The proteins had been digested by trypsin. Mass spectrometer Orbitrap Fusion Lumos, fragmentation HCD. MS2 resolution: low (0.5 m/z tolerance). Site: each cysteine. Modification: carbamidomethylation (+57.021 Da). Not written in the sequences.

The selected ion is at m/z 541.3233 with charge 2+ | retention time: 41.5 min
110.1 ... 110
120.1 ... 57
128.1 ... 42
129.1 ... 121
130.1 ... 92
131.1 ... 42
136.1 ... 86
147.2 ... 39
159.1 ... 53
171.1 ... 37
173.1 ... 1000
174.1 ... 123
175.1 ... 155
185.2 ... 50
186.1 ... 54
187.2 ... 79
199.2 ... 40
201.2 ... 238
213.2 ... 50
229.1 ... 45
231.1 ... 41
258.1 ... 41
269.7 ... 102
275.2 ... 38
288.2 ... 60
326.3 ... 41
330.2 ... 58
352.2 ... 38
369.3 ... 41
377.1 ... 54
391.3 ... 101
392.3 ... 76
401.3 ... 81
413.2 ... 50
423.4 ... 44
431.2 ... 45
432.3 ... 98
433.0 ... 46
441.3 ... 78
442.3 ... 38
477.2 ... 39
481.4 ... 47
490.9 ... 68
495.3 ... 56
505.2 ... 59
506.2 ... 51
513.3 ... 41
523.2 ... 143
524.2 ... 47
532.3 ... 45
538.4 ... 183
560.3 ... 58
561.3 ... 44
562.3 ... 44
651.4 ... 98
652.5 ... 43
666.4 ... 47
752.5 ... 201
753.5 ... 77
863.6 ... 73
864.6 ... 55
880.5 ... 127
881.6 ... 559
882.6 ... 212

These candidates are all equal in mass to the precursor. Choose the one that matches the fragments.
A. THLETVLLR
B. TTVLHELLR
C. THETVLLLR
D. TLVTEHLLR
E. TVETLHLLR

TVETLHLLR, listed as E. In terms of matched b and y ions, the counts are 6 for A, 4 for B, 5 for C, 6 for D and 15 for E.

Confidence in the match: confident, 99%
Fragment annotation: H immonium at 110.1, a2 at 173.1, y1 at 175.1, b2 at 201.2, y4^2 at 269.7, y2 at 288.2, b3 at 330.2, y3 at 401.3, b4-H2O at 413.2, b4 at 431.2, y7-H2O^2 at 432.3, y7^2 at 441.3, y4 at 538.4, y5 at 651.4, y5 M+1 at 652.5, y6 at 752.5, y6 M+1 at 753.5, y7-H2O at 863.6, y7 at 881.6, y7 M+1 at 882.6